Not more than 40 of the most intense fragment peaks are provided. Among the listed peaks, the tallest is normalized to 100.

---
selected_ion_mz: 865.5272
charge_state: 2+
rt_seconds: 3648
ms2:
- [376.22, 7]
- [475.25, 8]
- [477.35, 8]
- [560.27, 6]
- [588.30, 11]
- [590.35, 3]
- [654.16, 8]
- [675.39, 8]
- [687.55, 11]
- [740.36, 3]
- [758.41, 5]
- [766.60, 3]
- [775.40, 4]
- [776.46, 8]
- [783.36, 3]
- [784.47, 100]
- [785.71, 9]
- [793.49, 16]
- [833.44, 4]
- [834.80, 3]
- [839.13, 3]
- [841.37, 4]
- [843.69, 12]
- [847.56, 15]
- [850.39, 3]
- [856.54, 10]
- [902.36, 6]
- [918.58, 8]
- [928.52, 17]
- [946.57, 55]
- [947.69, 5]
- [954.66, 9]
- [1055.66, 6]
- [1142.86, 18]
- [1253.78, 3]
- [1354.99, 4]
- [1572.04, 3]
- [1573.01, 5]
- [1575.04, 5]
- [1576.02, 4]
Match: (+229.16)-GTSISTK(+42.01)PPLTK(+229.16)
Probability correct: 99%
Next best: n/a
Mods: a TMT 6/10/11-plex tag on the N-terminus, acetylation on K7 and a TMT 6/10/11-plex tag on K12 | Calculated monoisotopic mass: 1729.0391 Da | Error: +0.4 ppm | Matched intensity: 73% | Bond coverage: 9 of 11 | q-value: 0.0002 | Protein: Replication factor C subunit 4 (RFC4, P35249) | Location: 7-18 | Neutral mass: 1729.040 Da | Stretches of unproven order: G1-S3
Labelled peaks: y(1) 376.22, b(3) 475.25, y(2) 477.35, a(4) 560.27, b(4) 588.30, y(3) 590.35, b(5) 675.39, y(4) 687.55, b(6)-18 758.41, y(5)-18 766.60, b(6) 776.46, y(5) 784.47, precursor-18^2+ 856.54, a(7) 918.58, b(7)-18 928.52, b(7) 946.57, b(7) 13C 947.69, y(6) 954.66, y(7) 1055.66, y(8) 1142.86, b(10) 1253.78

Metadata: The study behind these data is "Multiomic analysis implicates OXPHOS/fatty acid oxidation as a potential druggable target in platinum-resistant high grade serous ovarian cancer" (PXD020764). The sample comes from Homo sapiens. Experimental condition: material: cells; health: high grade serous ovarian cancer; extract: acetyl-lysine peptide enrichment (acetylome); multiplexed conditions: cell line pairs (platinum-sensitive and resistant), carboplatin 8 h, 24 h or vehicle, plus bridge channel. Digestion enzyme: trypsin. Peptides were fragmented with CID and the spectra were recorded on Orbitrap Fusion. Low-resolution MS/MS; allow 0.5 m/z on fragment masses.